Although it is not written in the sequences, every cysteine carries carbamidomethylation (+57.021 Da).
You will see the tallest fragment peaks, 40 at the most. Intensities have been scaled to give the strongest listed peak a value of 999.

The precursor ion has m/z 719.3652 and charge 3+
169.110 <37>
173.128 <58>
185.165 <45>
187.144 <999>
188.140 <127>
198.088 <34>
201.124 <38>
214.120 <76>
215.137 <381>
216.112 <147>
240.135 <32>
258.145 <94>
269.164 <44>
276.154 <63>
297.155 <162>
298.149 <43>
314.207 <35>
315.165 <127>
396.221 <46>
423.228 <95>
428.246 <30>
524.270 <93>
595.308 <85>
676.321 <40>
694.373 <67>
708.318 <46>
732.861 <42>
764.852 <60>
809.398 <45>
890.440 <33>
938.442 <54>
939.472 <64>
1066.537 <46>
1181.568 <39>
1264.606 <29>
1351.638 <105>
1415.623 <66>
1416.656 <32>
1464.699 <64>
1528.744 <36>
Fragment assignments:
276.15 → y2
423.23 → y3
524.27 → y4
595.31 → y5
694.37 → y6
809.40 → y7
938.44 → y8
1066.54 → y9
1181.57 → y10
1415.62 → y12
708.32 → y12²⁺
1528.74 → y13
764.85 → y13²⁺
215.14 → b2
314.21 → b3
428.25 → b4
258.15 → y2-H2O
1264.61 → y11-CH4SO
1351.64 → y12-CH4SO
676.32 → y12-CH4SO²⁺
732.86 → y13-CH4SO²⁺
187.14 → a2
173.13 → int TV-CO
201.12 → int TV
297.16 → int VNT-H2O
315.17 → int VNT
ID: TLVNTVLSM[Oxidation]DKEDVATFEK
Probability correct: 0.99
Other candidates: none found
Theoretical neutral mass: 2155.0719 Da
Error: +0.9 ppm
Intensity explained: 78%
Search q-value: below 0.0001
From protein: PTS system mannose-specific EIIAB component (manL, A0A0H2ZLY8)
Protein's organism: Streptococcus pneumoniae
Neutral mass: 2155.074 Da
Order taken from the database: T1-L2, T5-V6, S8-M9, E18-K19

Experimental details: The study covers Streptococcus pneumoniae TIGR4 and Streptococcus pneumoniae D39. Sample conditions: strain: TIGR4; genotype: wild type; material: cell lysate; extract: size-exclusion fractions 4-5, >10 kDa, SDS-PAGE band. Enzyme used for proteolysis: trypsin. MS instrument: Q Exactive HF.